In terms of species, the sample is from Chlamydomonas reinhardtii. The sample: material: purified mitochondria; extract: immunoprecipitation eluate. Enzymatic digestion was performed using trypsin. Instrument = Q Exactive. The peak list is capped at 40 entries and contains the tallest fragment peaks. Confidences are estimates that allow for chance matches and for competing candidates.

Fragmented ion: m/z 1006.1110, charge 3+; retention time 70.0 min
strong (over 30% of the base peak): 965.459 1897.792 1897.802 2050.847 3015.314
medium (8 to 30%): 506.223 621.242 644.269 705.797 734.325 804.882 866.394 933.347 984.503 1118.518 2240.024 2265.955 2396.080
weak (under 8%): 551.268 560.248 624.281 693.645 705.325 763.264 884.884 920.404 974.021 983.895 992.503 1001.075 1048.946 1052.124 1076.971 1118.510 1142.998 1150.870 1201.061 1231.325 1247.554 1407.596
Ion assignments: 506.223 y4, 621.242 y5, 734.325 y6, 920.404 y7, 1118.510 y9, 1247.554 y10, 624.281 y10++, 1407.596 y11, 2050.847 y17, 866.394 b7, 965.459 b8, 804.882 b14++, 884.884 b15++, 1897.802 b16, 3015.314 prec, 644.269 int. PMQSAE
Top candidate: DVWWHAAVPMQSAEC(cam)EPTWLDSEDR at M+1, probability 90%
PTMs: carbamidomethylation on C15; Formula: C132H187N35O43S2; Cleavages seen: 9 of 24; Protein: Acetyl-coenzyme A synthetase (CHLRE_07g353450v5, A8JFR9); Residues: 251-275; Order not fixed by the main ion series: D1-A7, P9-E14, P17-T18, S22-R25